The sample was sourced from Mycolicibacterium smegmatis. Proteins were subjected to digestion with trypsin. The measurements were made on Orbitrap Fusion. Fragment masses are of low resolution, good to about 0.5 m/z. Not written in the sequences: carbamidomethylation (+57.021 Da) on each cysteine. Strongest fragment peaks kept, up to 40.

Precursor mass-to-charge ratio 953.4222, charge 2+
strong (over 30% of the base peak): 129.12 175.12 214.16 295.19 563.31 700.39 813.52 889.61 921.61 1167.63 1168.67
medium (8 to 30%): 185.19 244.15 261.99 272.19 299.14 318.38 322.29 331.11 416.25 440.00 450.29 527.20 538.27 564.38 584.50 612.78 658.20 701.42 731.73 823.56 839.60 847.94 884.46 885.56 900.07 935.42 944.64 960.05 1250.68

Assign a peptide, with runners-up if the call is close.
FM[+15.9949]NESNPWALHGMAER (99%)

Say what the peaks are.
175.12 is y1 +R; 563.31 is y5; 700.39 is y6 +H; 813.52 is y7 +L; 884.46 is y8 +A; 1167.63 is y10 +PW; 584.50 is y10++; 295.19 is b2 +FM[+15.9949]; 538.27 is b4 +NE; 944.64 is p-H2O++; 564.38 is y5 iso1; 701.42 is y6 iso1; 885.56 is y8 iso1; 1168.67 is y10 iso1

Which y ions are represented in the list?
y1, y5, y6, y7, y8 and y10.

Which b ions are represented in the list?
b2 and b4.

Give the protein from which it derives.
Cobaltochelatase, CobN subunit (cobN, A0QZ17), residues 1162 to 1177.

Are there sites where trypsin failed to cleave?
It has none.